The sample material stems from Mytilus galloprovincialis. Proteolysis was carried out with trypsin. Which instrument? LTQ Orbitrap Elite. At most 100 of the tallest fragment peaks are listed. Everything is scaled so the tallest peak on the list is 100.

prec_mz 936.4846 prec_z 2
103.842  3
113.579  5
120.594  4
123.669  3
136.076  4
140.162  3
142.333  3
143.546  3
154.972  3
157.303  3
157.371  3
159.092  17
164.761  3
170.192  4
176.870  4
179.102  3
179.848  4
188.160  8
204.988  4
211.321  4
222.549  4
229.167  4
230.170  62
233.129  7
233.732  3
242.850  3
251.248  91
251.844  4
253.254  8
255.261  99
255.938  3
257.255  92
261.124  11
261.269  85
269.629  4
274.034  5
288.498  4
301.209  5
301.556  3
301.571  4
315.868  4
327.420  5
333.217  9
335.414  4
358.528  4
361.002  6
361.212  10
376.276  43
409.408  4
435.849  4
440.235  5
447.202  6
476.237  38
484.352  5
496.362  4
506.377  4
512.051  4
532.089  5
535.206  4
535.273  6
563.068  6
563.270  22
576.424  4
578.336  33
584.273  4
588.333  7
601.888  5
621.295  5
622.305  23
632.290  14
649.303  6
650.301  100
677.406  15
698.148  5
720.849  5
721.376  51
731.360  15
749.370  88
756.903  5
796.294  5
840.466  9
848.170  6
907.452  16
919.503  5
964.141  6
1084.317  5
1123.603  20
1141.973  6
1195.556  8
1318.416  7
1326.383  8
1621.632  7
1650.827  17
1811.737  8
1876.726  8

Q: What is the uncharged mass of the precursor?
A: Multiplying (m/z − 1.00728) by 2 gives a neutral mass of 1870.955 Da.

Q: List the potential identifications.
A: (+229.16)-MDSSVWPYVSDK(+229.16)
Certainty: high, 99%

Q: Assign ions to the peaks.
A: 650.301: b(4) | 749.370: b(5) | 230.170: cleaved tag | 721.376: a(5) | 376.276: y(1) | 476.237: b(2) | 578.336: y(3) | 622.305: a(4) | 563.270: b(3) | 1123.603: y(7) | 159.092: imm(W) | 677.406: y(4) | 731.360: b(5)-H2O | 632.290: b(4)-H2O | 361.212: b(1) | 840.466: y(5) | 333.217: a(1) | 1195.556: b(8) | 535.273: a(3) | 447.202: int(WPY) | 919.503: y(6)-H2O | 136.076: imm(Y)

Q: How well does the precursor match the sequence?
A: Computed m/z 936.4843, giving +0.3 ppm error.

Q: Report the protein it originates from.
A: Tubulin polymerization-promoting protein family member 3 (MGAL_10B070910, A0A8B6EIH5), residues 54 to 65.

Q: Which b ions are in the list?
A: b1, b2, b3, b4, b5 and b8.